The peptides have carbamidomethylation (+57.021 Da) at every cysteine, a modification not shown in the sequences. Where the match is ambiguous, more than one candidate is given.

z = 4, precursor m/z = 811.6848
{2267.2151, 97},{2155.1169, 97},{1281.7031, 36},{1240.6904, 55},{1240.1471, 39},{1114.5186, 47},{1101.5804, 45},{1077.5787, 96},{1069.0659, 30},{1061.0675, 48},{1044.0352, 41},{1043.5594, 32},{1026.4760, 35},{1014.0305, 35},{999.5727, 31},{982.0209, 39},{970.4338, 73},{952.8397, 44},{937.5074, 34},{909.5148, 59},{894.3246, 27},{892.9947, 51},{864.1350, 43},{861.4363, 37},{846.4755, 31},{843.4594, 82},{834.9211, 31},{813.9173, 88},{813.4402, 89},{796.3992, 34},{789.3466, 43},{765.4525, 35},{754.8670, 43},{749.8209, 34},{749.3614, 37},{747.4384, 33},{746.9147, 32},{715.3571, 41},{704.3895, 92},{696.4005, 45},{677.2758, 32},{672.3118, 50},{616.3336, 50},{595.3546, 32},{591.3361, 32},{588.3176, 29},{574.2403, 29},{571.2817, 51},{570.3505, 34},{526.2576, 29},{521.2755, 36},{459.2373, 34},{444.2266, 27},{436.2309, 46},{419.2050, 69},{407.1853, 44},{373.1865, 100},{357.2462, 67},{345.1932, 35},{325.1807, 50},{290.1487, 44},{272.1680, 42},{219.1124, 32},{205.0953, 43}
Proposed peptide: AFATAFGVNVLAANIHHPTLGMTGSGIHTPLK (prob. 60%)
Observed mass: 3242.710 Da
Marked peaks:
  373.19 b4-18
  357.25 y3
  909.51 y9
  290.15 b3
  765.45 y7
  747.44 y7-18
  219.11 b2
  1043.56 b21-17^2+
  595.35 y5
  444.23 b5-18

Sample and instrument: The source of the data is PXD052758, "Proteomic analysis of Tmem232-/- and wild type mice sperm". The sample was taken from Mus musculus. Conditions of this sample: material: sperm from caudal epididymis; time: 8 weeks old; multiplexed genotypes: Tmem232 knockout and wild type. Enzyme: trypsin. These spectra were measured on timsTOF Pro. Peaks come from MaxQuant's processed lists, in which most multiply charged fragments are given as 1+.